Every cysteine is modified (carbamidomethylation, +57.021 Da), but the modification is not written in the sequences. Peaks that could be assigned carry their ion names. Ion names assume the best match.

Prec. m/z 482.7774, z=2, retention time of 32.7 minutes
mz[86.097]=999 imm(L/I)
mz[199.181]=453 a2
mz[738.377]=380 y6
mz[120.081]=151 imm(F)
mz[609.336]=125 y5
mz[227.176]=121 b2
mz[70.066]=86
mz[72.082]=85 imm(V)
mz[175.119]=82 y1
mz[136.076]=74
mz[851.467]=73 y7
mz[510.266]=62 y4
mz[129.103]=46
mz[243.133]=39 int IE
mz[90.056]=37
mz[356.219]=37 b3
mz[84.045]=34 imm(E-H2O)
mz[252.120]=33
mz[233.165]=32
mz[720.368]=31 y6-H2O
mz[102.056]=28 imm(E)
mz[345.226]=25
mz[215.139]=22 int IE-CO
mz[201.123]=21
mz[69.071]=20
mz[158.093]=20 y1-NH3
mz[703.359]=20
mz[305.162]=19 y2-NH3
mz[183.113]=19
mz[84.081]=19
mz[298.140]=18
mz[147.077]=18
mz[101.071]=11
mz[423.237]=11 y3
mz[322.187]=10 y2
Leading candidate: IIEVSTFR (99%)
Mods: none | Molecular formula: C44H73N11O13 | Error: +1.4 ppm | Bonds covered: 7 of 7 | From protein: Poly(A) polymerase I (pcnB, Q1D9A9) | Neutral mass: 963.540 Da

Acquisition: Organism of origin: Myxococcus xanthus DK 1622. Conditions of this sample: strain: DK1622 derivative. The protease used was trypsin. The mass spectrometer used for acquisition was Q Exactive.